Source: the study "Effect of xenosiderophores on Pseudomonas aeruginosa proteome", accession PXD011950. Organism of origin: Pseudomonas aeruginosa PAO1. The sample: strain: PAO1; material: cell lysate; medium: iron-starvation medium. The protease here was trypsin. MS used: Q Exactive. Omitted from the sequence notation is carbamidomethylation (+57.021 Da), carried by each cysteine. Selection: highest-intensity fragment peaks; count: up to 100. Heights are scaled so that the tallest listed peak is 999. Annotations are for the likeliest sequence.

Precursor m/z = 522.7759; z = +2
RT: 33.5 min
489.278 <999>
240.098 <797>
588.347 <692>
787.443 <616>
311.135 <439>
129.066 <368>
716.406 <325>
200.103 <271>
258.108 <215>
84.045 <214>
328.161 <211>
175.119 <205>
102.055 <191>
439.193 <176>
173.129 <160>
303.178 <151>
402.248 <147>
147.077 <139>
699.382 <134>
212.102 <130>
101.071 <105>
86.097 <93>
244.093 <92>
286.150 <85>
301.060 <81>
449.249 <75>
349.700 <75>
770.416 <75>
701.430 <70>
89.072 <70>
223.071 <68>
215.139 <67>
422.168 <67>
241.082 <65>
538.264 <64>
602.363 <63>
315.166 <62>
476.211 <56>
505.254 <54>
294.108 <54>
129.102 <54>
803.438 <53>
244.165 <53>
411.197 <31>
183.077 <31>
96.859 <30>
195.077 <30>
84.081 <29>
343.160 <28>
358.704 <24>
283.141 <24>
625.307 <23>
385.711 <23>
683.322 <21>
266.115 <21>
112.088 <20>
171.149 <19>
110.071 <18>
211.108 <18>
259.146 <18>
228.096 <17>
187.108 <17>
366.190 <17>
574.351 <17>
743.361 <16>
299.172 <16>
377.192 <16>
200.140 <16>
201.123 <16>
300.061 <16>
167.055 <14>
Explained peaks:
Imm-E-H2O: 84.05
Imm-Q: 101.07
a1+: 102.06
Imm-R-NH3: 112.09
y1+: 175.12
internal-VS: 187.11
internal-QA: 200.10
b2-H2O+: 240.10
b2-NH3+: 241.08
b2+: 258.11
y2-NH3+: 286.15
internal-AQV: 299.17
y2+: 303.18
b3-H2O+: 311.14
internal-QVS: 315.17
internal-QAQ: 328.16
y6-H2O++: 349.70
y6++: 358.70
y7-NH3++: 385.71
y3+: 402.25
b4-H2O+: 439.19
y8-H2O++: 449.25
y4+: 489.28
b5-H2O+: 538.26
y5+: 588.35
y6-NH3+: 699.38
y6+: 716.41
y7-NH3+: 770.42
y7+: 787.44
Match: EQAQVSVQR (confident, 99%)
Precursor mass error: +1.2 ppm | Explained intensity: 74% | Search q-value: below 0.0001 | Source protein: Probable chemotaxis transducer (PA4915, Q9HUP8) | Species: Pseudomonas aeruginosa | Order taken from the database: E1-Q2
Probably mixed in: AGDVVAVREK (2+, m/z 522.30): b2+ 129.07, b3+ 244.09, b4+ 343.16, y5+ 602.36, y6+ 701.43